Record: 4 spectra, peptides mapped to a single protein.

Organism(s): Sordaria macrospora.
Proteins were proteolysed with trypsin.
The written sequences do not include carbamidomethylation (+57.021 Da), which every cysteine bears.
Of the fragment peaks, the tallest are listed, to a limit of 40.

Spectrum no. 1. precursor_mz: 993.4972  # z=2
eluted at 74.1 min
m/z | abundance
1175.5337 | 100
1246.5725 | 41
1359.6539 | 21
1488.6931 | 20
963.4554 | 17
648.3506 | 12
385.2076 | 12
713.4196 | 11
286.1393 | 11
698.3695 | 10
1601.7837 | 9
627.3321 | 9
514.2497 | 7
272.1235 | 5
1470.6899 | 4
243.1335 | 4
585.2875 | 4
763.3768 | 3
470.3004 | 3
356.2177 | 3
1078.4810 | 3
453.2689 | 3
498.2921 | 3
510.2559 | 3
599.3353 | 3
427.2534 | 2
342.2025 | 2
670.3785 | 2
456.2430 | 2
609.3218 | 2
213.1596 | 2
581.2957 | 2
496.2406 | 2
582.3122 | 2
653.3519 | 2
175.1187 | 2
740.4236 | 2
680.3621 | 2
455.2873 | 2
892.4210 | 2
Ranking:
1. IGDVIELAPDAEDQMLTR (prob. 0.99)
Peak annotations: 175.1187 [y1], 648.3506 [y5], 763.3768 [y6], 892.4210 [y7], 963.4554 [y8], 1078.4810 [y9], 1175.5337 [y10], 1246.5725 [y11], 1359.6539 [y12], 1488.6931 [y13], 1601.7837 [y14], 286.1393 [b3], 385.2076 [b4], 498.2921 [b5], 627.3321 [b6], 740.4236 [b7], 1470.6899 [y13-H2O], 609.3218 [b6-H2O], 470.3004 [a5], 599.3353 [a6], 213.1596 [internal VI], 243.1335 [internal IE], 272.1235 [internal GDV], 342.2025 [internal VIE], 356.2177 [internal IEL], 427.2534 [internal IELA], 455.2873 [internal VIEL]

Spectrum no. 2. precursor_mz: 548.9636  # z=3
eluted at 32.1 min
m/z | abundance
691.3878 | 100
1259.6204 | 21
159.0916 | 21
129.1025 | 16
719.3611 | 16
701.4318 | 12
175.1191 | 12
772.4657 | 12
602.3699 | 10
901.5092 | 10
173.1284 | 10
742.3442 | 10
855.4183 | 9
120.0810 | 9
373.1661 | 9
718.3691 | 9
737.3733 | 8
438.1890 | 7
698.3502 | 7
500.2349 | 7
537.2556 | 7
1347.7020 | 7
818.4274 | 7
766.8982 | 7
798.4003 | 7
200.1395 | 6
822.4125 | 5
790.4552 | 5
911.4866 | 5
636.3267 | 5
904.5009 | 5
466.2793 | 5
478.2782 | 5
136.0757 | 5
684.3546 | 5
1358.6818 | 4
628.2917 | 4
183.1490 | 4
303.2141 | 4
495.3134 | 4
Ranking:
1. LPSSLDQNVPQYKR (prob. 0.99)
Peak annotations: 175.1191 [y1], 303.2141 [y2], 466.2793 [y3], 691.3878 [y5], 790.4552 [y6], 904.5009 [y7], 1347.7020 [y11], 855.4183 [b8], 183.1490 [a2], 500.2349 [internal PSSLD], 628.2917 [internal PSSLDQ], 136.0757 [immonium Y]

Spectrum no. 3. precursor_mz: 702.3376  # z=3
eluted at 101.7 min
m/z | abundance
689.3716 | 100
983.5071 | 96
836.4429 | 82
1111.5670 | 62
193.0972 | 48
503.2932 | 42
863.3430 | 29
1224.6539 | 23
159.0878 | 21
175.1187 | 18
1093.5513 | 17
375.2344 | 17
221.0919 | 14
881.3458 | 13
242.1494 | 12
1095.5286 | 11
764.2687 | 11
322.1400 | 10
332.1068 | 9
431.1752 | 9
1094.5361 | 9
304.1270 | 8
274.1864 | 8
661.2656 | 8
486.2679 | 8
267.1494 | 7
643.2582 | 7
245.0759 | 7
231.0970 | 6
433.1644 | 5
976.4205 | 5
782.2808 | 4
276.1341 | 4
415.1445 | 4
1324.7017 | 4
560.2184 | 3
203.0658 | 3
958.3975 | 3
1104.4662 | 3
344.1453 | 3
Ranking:
1. GYTESDEVIQFFWQTVR (prob. 0.99)
Peak annotations: 175.1187 [y1], 274.1864 [y2], 375.2344 [y3], 503.2932 [y4], 689.3716 [y5], 836.4429 [y6], 983.5071 [y7], 1111.5670 [y8], 1224.6539 [y9], 221.0919 [b2], 322.1400 [b3], 782.2808 [b7], 881.3458 [b8], 486.2679 [y4-NH3], 1093.5513 [y8-H2O], 1094.5361 [y8-NH3], 304.1270 [b3-H2O], 764.2687 [b7-H2O], 863.3430 [b8-H2O], 976.4205 [b9-H2O], 193.0972 [a2], 203.0658 [internal SD], 231.0970 [internal TE], 242.1494 [internal IQ], 245.0759 [internal DE], 276.1341 [internal QF], 332.1068 [internal ESD], 344.1453 [internal DEV], 431.1752 [internal SDEV]

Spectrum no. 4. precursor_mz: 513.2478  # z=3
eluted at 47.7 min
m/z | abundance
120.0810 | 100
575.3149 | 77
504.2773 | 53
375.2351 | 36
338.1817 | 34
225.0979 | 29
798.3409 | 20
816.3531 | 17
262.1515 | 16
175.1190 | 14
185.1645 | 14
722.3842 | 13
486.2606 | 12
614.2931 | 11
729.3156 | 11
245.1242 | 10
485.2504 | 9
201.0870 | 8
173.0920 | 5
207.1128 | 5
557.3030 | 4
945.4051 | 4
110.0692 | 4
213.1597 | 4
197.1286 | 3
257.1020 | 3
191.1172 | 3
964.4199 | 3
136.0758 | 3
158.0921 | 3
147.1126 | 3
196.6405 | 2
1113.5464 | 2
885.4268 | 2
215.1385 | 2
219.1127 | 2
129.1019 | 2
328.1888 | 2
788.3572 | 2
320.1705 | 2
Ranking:
1. SHIFEDSFAEISR (prob. 0.99)
Peak annotations: 175.1190 [y1], 262.1515 [y2], 375.2351 [y3], 504.2773 [y4], 575.3149 [y5], 722.3842 [y6], 225.0979 [b2], 338.1817 [b3], 485.2504 [b4], 614.2931 [b5], 729.3156 [b6], 816.3531 [b7], 158.0921 [y1-NH3], 245.1242 [y2-NH3], 557.3030 [y5-H2O], 320.1705 [b3-H2O], 798.3409 [b7-H2O], 945.4051 [b8-H2O], 788.3572 [a7], 173.0920 [internal AE-CO], 191.1172 [internal FA-CO], 201.0870 [internal AE], 219.1127 [internal FA], 110.0692 [immonium H], 120.0810 [immonium F]

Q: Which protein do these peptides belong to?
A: E3 ubiquitin-protein ligase (SMACR_06117, A0A8S8ZZX6).

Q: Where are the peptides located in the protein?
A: IGDVIELAPDAEDQMLTR (100-117), LPSSLDQNVPQYKR (430-443), SHIFEDSFAEISR (472-484), GYTESDEVIQFFWQTVR (717-733).

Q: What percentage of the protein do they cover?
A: 8% of the protein: 62 of 819 residues.